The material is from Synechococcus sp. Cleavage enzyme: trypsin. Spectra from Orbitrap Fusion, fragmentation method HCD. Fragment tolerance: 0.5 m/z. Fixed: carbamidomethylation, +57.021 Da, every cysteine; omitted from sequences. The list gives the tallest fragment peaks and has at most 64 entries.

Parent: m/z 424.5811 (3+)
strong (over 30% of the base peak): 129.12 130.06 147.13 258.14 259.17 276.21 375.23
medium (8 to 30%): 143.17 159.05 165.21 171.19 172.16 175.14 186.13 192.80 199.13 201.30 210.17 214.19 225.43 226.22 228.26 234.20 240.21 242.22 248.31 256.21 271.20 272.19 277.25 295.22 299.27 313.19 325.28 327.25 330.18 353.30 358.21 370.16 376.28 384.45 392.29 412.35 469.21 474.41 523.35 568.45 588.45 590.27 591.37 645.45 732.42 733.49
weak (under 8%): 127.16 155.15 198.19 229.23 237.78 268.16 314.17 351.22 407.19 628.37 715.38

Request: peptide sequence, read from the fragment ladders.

Converting the precursor at m/z 424.5811 (3+) to neutral mass gives 1270.721 Da.

y ions: C-terminus first, starting mass water plus a proton (19.018):
y1 147.13: +128.11 = K/Q
y2 276.21: +129.08 = E
y3 375.23: +99.02 = V
y4 474.41: +99.18 = V
y5 588.45: +114.04 = N
y6 645.45: +57.00 = G
y7 732.42: +86.97 = S
Taking the last y ion from MH+ leaves 539.31 = residues left unassigned

b fragments, read from the N-terminus, starting with one proton (1.007):
b2 242.22: +241.21 = perhaps K/Q + L/I (order unknown)
b3 313.19: +70.97 = A
b4 412.35: +99.16 = V

Given the precursor mass, the b ion at 412.35 and the y ion at 732.42 break bonds that are 127.97 apart: K/Q

These singly charged ions give only part of the sequence: {241.21}AV(K/Q)SGNVVE(K/Q).

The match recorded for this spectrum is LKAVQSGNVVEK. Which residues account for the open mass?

LK weighs 241.179, for the gap of 241.21.
Peptide mass: 1270.725 Da (calculated).

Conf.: almost certain
Matched peaks:
129.12	y1-H2O
258.14	y2-H2O
147.13	y1
375.23	y3
276.21	y2
313.19	b3
242.22	b2
412.35	b4
474.41	y4
732.42	y7
214.19	a2
645.45	y6
523.35	b5-NH3
588.45	y5
376.28	y3 isotope
628.37	y6-NH3
715.38	y7-NH3
237.78	y4^2